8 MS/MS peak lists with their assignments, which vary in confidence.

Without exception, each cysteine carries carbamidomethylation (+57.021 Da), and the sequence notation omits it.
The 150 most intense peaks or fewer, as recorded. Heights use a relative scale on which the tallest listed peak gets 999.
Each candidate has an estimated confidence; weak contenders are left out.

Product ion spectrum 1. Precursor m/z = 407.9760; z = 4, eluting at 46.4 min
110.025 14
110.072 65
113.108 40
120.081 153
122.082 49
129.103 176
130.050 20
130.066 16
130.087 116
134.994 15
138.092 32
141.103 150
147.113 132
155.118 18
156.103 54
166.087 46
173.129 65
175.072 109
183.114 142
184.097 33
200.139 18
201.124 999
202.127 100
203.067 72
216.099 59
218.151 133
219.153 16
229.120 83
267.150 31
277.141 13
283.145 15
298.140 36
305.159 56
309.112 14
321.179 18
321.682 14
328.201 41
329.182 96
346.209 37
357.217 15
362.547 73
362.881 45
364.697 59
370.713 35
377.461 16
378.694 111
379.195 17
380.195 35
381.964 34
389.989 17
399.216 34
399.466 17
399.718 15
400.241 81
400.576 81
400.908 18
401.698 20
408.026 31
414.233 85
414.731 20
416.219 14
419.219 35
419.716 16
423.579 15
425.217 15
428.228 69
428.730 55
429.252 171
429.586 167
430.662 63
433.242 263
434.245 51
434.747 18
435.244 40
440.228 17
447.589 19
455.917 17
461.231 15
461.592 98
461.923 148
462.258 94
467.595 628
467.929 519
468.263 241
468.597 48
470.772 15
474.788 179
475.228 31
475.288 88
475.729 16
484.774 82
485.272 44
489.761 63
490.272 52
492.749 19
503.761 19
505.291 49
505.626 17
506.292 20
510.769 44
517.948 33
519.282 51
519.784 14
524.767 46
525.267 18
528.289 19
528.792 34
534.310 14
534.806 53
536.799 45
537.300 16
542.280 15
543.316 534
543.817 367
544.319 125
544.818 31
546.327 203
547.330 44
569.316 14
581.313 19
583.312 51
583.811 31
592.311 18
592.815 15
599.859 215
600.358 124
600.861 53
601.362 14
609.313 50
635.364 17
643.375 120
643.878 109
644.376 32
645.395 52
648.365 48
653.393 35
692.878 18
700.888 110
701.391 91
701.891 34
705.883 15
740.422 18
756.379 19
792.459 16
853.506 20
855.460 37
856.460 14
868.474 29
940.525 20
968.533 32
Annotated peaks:
y1+ +K	147.113
y2+ +A	218.151
y3+ +Q	346.209
y4+ +S	433.242
y5+ +L	546.327
y6+ +V	645.395
y7+ +F	792.459
y8++ +R	474.788
y9++ +H	543.316
y9+++	362.547
y10++ +L	599.859
y10+++	400.241
y11++ +S	643.375
y11+++	429.252
y12++ +D	700.888
y12+++	467.595
y13+++ +L	505.291
b2+ +DL	229.120
b7++	419.219
b8++ +F	492.749
b9++ +V	542.280
y1-H2O+	129.103
y1-NH3+	130.087
y2-H2O+	200.139
y3-H2O+	328.201
y3-NH3+	329.182
y4-NH3+	416.219
y9-H2O++	534.310
y9-NH3++	534.806
a2+	201.124
internal DS-CO	175.072
internal DS	203.067
internal SQ	216.099
H immonium	110.072
F immonium	120.081
a2+ 13C	202.127
y2+ 13C	219.153
y9+++ 13C	362.881
y10+++ 13C	400.576
y10+++ 13C2	400.908
y11+++ 13C	429.586
y4+ 13C	434.245
y12+++ 13C	467.929
y12+++ 13C2	468.263
y12+++ 13C3	468.597
y8++ 13C	475.288
y13+++ 13C	505.626
y9++ 13C	543.817
y9++ 13C2	544.319
y9++ 13C3	544.818
y5+ 13C	547.330
y10++ 13C	600.358
y10++ 13C2	600.861
y10++ 13C3	601.362
y11++ 13C	643.878
y11++ 13C2	644.376
y12++ 13C	701.391
y12++ 13C2	701.891
Leading candidate: DLDSLHRFVLSQAK
Conf.: 99%
Mods: none
Chemical formula: C72H117N21O22
Precursor error: +4.1 ppm
Bond coverage: 13 of 13
Protein: Thioredoxin domain-containing protein 5 (TXNDC5, Q8NBS9)
Protein positions: 416-429

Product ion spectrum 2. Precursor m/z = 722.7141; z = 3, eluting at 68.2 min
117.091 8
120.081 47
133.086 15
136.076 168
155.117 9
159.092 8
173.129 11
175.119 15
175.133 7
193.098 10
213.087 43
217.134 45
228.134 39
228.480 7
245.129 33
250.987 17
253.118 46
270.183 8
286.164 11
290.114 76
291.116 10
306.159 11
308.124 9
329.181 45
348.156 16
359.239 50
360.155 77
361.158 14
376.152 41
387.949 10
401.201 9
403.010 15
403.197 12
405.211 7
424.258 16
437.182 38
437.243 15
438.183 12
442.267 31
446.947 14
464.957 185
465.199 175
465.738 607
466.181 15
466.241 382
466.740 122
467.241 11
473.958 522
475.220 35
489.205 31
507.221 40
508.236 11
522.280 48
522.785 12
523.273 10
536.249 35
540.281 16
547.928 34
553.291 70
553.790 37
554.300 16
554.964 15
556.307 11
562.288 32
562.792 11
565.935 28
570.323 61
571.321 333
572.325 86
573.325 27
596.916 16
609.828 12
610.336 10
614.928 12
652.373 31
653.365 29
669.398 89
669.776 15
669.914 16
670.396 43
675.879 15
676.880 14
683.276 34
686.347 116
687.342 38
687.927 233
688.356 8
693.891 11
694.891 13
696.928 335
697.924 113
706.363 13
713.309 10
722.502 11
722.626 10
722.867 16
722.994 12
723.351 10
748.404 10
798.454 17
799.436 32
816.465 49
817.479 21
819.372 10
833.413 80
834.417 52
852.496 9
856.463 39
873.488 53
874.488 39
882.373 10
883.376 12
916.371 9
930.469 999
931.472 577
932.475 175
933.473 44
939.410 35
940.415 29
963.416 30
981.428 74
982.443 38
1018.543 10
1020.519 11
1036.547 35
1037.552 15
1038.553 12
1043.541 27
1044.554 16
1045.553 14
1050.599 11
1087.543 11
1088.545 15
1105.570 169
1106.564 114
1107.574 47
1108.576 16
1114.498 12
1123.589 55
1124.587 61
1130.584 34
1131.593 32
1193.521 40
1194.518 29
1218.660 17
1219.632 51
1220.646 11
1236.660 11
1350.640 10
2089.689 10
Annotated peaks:
y1+ +R	175.119
y3+ +AI	359.239
y5+ +PD	571.321
y5++	286.164
y6+ +D	686.347
y7+ +F	833.413
y8+ +P	930.469
y8++	465.738
y9+ +L	1043.541
y9++	522.280
y10+ +S	1130.584
b2+ +IN	228.134
b3+ +T	329.181
b4+ +L	442.267
b5+ +Q	570.323
b6+ +V	669.398
b7+ +F	816.465
b8+ +G	873.488
b9+ +Y	1036.547
b10+ +S	1123.589
b11+ +L	1236.660
b4-H2O+	424.258
b5-NH3+	553.291
b6-NH3+	652.373
b7-H2O+	798.454
b7-NH3+	799.436
b8-NH3+	856.463
b9-H2O+	1018.543
b10-H2O+	1105.570
b11-H2O+	1218.660
b11-NH3+	1219.632
internal DP	213.087
internal PF-CO	217.134
internal PF	245.129
internal GYS-H2O	290.114
internal GYS	308.124
internal PFD	360.155
F immonium	120.081
Y immonium	136.076
internal GYS-H2O 13C	291.116
internal PFD 13C	361.158
y8++ 13C	466.241
y8++ 13C2	466.740
y8++ 13C3	467.241
y9++ 13C	522.785
y5+ 13C	572.325
y5+ 13C2	573.325
b6+ 13C	670.396
y7+ 13C	834.417
b8+ 13C	874.488
y8+ 13C	931.472
y8+ 13C2	932.475
y8+ 13C3	933.473
b9+ 13C	1037.552
b9+ 13C2	1038.553
y9+ 13C	1044.554
y9+ 13C2	1045.553
b10-H2O+ 13C	1106.564
b10-H2O+ 13C2	1107.574
b10-H2O+ 13C3	1108.576
b10+ 13C	1124.587
y10+ 13C	1131.593
b11-NH3+ 13C	1220.646
Leading candidate: INTLQVFGYSLPFDPDAIR
Conf.: 99%
Mods: none
Chemical formula: C101H152N24O29
Precursor error: +2.2 ppm
Bond coverage: 15 of 18
Protein: BMP/retinoic acid-inducible neural-specific protein 2 (BRINP2, Q9C0B6)
Protein positions: 680-698

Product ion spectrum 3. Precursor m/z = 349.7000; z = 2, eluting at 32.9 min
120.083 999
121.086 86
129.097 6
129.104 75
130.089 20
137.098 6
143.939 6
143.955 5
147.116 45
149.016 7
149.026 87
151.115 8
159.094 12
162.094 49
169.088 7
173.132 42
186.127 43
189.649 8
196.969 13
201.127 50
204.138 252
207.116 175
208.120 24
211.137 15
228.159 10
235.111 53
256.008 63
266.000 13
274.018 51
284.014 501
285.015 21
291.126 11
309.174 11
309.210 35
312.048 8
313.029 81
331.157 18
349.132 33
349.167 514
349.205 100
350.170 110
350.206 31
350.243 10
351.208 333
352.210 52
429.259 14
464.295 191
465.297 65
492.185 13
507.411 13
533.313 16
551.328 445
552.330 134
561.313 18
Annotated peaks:
y1+ +K	147.116
y2+ +G	204.138
y4+ +LF	464.295
y5+ +S	551.328
b2+ +FS	235.111
y1-H2O+	129.104
y1-NH3+	130.089
y2-H2O+	186.127
y5-H2O+	533.313
a2+	207.116
internal SL-CO	173.132
internal SL	201.127
F immonium	120.083
F immonium 13C	121.086
a2+ 13C	208.120
y4+ 13C	465.297
y5+ 13C	552.330
Leading candidate: FSLFGK
Conf.: 80%
Also possible: FSIFGK (confidence 10%)
These differ only by I and L, which have the same mass.

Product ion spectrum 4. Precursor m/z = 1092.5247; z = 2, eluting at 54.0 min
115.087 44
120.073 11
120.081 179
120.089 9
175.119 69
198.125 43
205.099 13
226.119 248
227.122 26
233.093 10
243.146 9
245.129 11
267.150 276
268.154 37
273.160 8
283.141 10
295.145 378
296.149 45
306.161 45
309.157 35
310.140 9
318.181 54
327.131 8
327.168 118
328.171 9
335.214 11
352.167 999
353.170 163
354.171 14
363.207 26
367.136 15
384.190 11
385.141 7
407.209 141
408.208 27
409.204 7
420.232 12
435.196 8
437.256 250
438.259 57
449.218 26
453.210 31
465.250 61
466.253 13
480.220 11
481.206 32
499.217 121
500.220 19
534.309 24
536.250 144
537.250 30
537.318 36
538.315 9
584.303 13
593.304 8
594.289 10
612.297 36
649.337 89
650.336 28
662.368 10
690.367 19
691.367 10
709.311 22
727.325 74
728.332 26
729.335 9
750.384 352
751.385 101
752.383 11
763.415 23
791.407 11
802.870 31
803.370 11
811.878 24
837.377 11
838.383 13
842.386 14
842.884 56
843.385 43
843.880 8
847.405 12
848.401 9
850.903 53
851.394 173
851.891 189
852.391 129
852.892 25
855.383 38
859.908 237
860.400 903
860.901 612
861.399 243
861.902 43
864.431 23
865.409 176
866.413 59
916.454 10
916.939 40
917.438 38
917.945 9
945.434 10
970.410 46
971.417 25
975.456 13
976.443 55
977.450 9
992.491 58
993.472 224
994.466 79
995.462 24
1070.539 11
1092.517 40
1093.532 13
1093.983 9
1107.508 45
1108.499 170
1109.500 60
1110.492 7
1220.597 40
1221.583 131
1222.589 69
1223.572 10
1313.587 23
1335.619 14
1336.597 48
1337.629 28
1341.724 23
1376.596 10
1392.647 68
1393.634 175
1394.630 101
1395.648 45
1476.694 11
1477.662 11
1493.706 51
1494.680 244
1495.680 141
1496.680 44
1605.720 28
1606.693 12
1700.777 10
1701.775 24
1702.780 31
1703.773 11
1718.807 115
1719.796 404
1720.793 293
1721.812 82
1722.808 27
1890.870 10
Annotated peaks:
y1+ +R	175.119
y2+ +M	306.161
y3+ +T	407.209
y4+ +E	536.250
y5+ +I	649.337
y6+ +T	750.384
y7+ +N[Deamidated]	865.409
y8+ +Q	993.472
y9+ +D	1108.499
y10+ +L	1221.583
y11+ +D	1336.597
y12+ +G	1393.634
y13+ +T	1494.680
y14++ +Q	811.878
y15+ +P	1719.796
y15++	860.400
y16++ +L	916.939
b2+ +FF	295.145
b3+ +G	352.167
b4+ +L	465.250
b6+ +PQ	690.367
b7+ +T	791.407
y7-H2O+	847.405
y8-H2O+	975.456
y8-NH3+	976.443
y12-NH3+	1376.596
y13-NH3+	1477.662
y14-NH3+	1605.720
y14-H2O++	802.870
y15-H2O+	1701.775
y15-NH3+	1702.780
y15-H2O++	851.394
a2+	267.150
a4+	437.256
a6+	662.368
a7+	763.415
precursor++	1092.517
internal PQ-CO	198.125
internal FG	205.099
internal PQ	226.119
internal PQT-H2O	309.157
internal FGL	318.181
internal PQT	327.168
internal PQTG	384.190
internal PQTGD	499.217
internal PQTGDL	612.297
F immonium	120.081
internal PQ 13C	227.122
a2+ 13C	268.154
b2+ 13C	296.149
internal PQT 13C	328.171
b3+ 13C	353.170
b3+ 13C2	354.171
y3+ 13C	408.208
a4+ 13C	438.259
b4+ 13C	466.253
internal PQTGD 13C	500.220
y4+ 13C	537.250
y5+ 13C	650.336
b6+ 13C	691.367
y6+ 13C	751.385
y6+ 13C2	752.383
y14-H2O++ 13C	803.370
y7-H2O+ 13C	848.401
y15-H2O++ 13C	851.891
y15-H2O++ 13C2	852.391
y15-H2O++ 13C3	852.892
y15++ 13C	860.901
y15++ 13C2	861.399
y15++ 13C3	861.902
y7+ 13C	866.413
y16++ 13C	917.438
y16++ 13C2	917.945
y8-NH3+ 13C	977.450
y9+ 13C	1109.500
y10+ 13C	1222.589
y12+ 13C	1394.630
y13+ 13C	1495.680
y13+ 13C2	1496.680
y15-NH3+ 13C	1703.773
y15+ 13C	1720.793
Leading candidate: FFGLPQTGDLDQN[Deamidated]TIETMR
Conf.: 95%
Mods: deamidation on N13
Chemical formula: C95H146N24O33S
Precursor error: +6.6 ppm
Bond coverage: 17 of 18
Protein: 72 kDa type IV collagenase (MMP2, P08253)
Protein positions: 80-98

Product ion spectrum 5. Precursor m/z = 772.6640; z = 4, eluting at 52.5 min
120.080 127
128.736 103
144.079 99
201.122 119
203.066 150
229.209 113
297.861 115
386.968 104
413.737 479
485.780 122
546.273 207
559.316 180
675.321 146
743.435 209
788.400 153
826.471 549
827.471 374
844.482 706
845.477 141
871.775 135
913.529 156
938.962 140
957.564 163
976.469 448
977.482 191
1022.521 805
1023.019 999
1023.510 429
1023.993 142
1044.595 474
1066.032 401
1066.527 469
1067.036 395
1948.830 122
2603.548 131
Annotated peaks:
y4+	546.273
y5+ +E	675.321
y6+ +L	788.400
y8+ +ST	976.469
y18++	1022.521
y19++ +S	1066.032
b5+	559.316
b7+ +IA	743.435
b8+ +T	844.482
b9+ +I	957.564
b10+ +S	1044.595
b8-H2O+	826.471
b8-H2O++	413.737
internal SI	201.122
b8-H2O+ 13C	827.471
y18++ 13C	1023.019
y19++ 13C	1066.527
y19++ 13C2	1067.036
Leading candidate: TRTSIIATISPASLNLEETLSTLEYAHR
Conf.: 90%
Mods: none
Chemical formula: C134H223N37O46
Precursor error: +0.7 ppm
Bond coverage: 9 of 27
Protein: Kinesin-like protein KIF11 (KIF11, P52732)
Protein positions: 328-355

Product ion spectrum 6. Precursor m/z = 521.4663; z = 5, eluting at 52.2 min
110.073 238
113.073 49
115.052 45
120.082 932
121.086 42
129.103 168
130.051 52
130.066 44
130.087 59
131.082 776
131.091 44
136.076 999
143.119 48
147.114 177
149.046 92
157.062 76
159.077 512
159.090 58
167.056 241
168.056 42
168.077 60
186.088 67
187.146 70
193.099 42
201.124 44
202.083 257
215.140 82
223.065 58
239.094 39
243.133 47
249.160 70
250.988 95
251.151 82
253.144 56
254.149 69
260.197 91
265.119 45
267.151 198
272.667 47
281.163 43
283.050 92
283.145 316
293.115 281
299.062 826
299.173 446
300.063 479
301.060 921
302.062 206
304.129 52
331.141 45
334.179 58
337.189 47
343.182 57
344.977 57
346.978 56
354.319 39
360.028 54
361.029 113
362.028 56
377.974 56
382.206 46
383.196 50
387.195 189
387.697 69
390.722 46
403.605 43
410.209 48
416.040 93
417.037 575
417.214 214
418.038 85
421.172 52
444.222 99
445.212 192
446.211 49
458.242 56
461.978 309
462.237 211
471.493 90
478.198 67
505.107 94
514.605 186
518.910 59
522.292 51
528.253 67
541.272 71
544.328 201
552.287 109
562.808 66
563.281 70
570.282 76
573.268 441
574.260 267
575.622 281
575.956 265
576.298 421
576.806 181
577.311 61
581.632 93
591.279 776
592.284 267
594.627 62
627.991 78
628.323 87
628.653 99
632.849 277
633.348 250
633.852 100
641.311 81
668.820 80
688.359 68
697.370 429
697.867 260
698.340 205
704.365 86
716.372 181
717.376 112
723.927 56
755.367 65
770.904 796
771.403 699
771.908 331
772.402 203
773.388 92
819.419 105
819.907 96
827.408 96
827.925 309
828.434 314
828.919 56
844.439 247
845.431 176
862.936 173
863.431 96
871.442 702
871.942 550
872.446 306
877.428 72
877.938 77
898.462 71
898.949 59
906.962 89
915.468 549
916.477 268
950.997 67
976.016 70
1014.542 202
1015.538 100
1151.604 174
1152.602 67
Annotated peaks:
y1+ +K	147.114
y2+ +I	260.197
y4+ +HF	544.328
y4++	272.667
y6+ +GD	716.372
y7+ +Q	844.439
y8+ +A	915.468
y8++	458.242
y9+ +V	1014.542
y10+ +H	1151.604
y10++	576.298
y11++ +L	632.849
y12++ +E	697.370
y13++ +F	770.904
y14++ +N	827.925
y14+++	552.287
y15++ +S	871.442
y16++ +A	906.962
b2+ +QG	186.088
b3+ +L	299.173
b4+ +Y	462.237
b5+ +E	591.279
b6+ +L	704.365
y1-H2O+	129.103
y1-NH3+	130.087
y7-NH3+	827.408
y12-H2O++	688.359
y14-NH3++	819.419
y15-NH3++	862.936
b2-H2O+	168.077
b3-H2O+	281.163
b4-H2O+	444.222
b4-NH3+	445.212
b5-H2O+	573.268
b5-NH3+	574.260
b7-H2O+	773.388
internal SA-CO	131.082
internal SA	159.077
internal LS	201.124
internal SN	202.083
internal EL-CO	215.140
internal EL	243.133
internal LH	251.151
internal YE-CO	265.119
internal YE	293.115
internal GLY	334.179
internal SNFE	478.198
H immonium	110.073
F immonium	120.082
Y immonium	136.076
F immonium 13C	121.086
b4-NH3+ 13C	446.211
b5+ 13C	592.284
y11++ 13C	633.348
y11++ 13C2	633.852
y12++ 13C	697.867
y6+ 13C	717.376
y13++ 13C	771.403
y13++ 13C2	771.908
y14++ 13C	828.434
y15-NH3++ 13C	863.431
y15++ 13C	871.942
y15++ 13C2	872.446
y8+ 13C	916.477
y9+ 13C	1015.538
y10+ 13C	1152.602
Leading candidate: QGLYELSASNFELHVAQGDHFIK
Conf.: 99%
Mods: none
Chemical formula: C118H175N31O36
Precursor error: +5.2 ppm
Bond coverage: 19 of 22
Protein: Thioredoxin domain-containing protein 5 (TXNDC5, Q8NBS9)
Protein positions: 189-211

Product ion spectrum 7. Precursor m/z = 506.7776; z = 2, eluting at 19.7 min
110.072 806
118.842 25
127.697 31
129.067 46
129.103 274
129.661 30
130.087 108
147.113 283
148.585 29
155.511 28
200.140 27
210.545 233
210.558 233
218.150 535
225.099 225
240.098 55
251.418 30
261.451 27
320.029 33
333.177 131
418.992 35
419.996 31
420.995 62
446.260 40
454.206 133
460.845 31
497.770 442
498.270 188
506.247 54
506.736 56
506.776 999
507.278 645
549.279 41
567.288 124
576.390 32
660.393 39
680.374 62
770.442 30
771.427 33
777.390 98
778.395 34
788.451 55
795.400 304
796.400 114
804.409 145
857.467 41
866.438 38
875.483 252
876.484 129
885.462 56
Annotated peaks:
y1+ +K	147.113
y2+ +A	218.150
y3+ +N[Deamidated]	333.177
y4+ +L	446.260
y6+ +TI	660.393
y7+ +Q	788.451
y8+ +S	875.483
b2+ +HS	225.099
b4+ +QT	454.206
b5+ +I	567.288
b6+ +L	680.374
b7+ +N[Deamidated]	795.400
b8+ +A	866.438
y1-H2O+	129.103
y1-NH3+	130.087
y2-H2O+	200.140
y7-H2O+	770.442
y7-NH3+	771.427
y8-H2O+	857.467
b5-H2O+	549.279
b7-H2O+	777.390
precursor-H2O++	497.770
precursor++	506.776
H immonium	110.072
precursor-H2O++ 13C	498.270
precursor++ 13C	507.278
b7-H2O+ 13C	778.395
b7+ 13C	796.400
y8+ 13C	876.484
Leading candidate: HSQTILN[Deamidated]AK
Conf.: 99%
Mods: deamidation on N7
Chemical formula: C43H73N13O15
Precursor error: +5.7 ppm
Bond coverage: 8 of 8
Protein: E3 ubiquitin-protein ligase Arkadia (RNF111, Q6ZNA4)
Protein positions: 165-173

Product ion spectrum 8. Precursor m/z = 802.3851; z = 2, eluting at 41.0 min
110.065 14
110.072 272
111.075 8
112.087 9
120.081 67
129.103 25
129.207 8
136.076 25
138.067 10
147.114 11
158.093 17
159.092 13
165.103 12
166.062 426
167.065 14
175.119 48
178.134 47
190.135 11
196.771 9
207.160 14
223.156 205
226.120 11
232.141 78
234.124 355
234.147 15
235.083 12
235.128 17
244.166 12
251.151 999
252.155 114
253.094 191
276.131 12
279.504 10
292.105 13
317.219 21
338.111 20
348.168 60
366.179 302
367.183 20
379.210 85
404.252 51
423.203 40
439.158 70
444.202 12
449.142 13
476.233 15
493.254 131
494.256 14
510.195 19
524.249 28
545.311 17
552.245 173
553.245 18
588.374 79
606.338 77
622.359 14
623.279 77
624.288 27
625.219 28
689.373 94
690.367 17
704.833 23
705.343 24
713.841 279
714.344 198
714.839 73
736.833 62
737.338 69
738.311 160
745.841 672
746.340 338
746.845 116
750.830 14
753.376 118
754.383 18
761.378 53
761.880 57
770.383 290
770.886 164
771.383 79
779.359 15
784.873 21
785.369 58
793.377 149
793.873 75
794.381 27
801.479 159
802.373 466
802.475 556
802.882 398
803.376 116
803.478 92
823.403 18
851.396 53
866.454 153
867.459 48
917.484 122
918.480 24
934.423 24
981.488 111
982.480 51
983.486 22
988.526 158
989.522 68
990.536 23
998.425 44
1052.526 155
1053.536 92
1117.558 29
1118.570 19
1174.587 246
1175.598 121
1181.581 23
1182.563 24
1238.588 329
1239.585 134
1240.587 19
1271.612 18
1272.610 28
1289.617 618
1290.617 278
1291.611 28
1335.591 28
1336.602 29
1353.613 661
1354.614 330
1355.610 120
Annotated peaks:
y1+ +R	175.119
y2+ +G	232.141
y3+ +F	379.210
y4+ +N	493.254
y5+ +I	606.338
y6+ +M[Oxidation]	753.376
y7+ +I	866.454
y8+ +D	981.488
y9+ +A	1052.526
y10+ +E	1181.581
y11+ +G	1238.588
y12+ +D	1353.613
y13++ +H	745.841
b2+ +IH	251.151
b3+ +D	366.179
b4+ +G	423.203
b5+ +E	552.245
b6+ +A	623.279
b7+ +D	738.311
b8+ +I	851.396
b9+ +M[Oxidation]	998.425
y1-NH3+	158.093
y4-NH3+	476.233
y6-CH4SO+	689.373
y8-CH4SO+	917.484
y9-CH4SO+	988.526
y11-CH4SO+	1174.587
y12-CH4SO+	1289.617
y12-H2O+	1335.591
y12-NH3+	1336.602
y13-CH4SO++	713.841
y13-H2O++	736.833
y13-NH3++	737.338
b3-H2O+	348.168
a2+	223.156
a5+	524.249
a8+	823.403
precursor-CH4SO++	770.383
precursor-H2O++	793.377
internal HD	253.094
internal HDGE	439.158
H immonium	110.072
R-NH3 immonium	112.087
F immonium	120.081
H immonium 13C	111.075
b2+ 13C	252.155
b3+ 13C	367.183
y4+ 13C	494.256
b5+ 13C	553.245
b6+ 13C	624.288
y13-CH4SO++ 13C	714.344
y13++ 13C	746.340
y13++ 13C2	746.845
y6+ 13C	754.383
precursor-CH4SO++ 13C	770.886
precursor-CH4SO++ 13C2	771.383
precursor-H2O++ 13C	793.873
precursor-H2O++ 13C2	794.381
y7+ 13C	867.459
y8-CH4SO+ 13C	918.480
y9-CH4SO+ 13C	989.522
y9+ 13C	1053.536
y11-CH4SO+ 13C	1175.598
y11+ 13C	1239.585
y11+ 13C2	1240.587
y12-CH4SO+ 13C	1290.617
y12-CH4SO+ 13C2	1291.611
y12+ 13C	1354.614
y12+ 13C2	1355.610
Leading candidate: IHDGEADIM[Oxidation]INFGR
Conf.: 99%
Mods: oxidation on M9
Chemical formula: C68H106N20O23S
Precursor error: +6.0 ppm
Bond coverage: 13 of 13
Protein: 72 kDa type IV collagenase (MMP2, P08253)
Protein positions: 162-175

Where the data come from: The sample originates from Homo sapiens. The peptides come from proteins digested with trypsin. The data were collected using HCD fragmentation.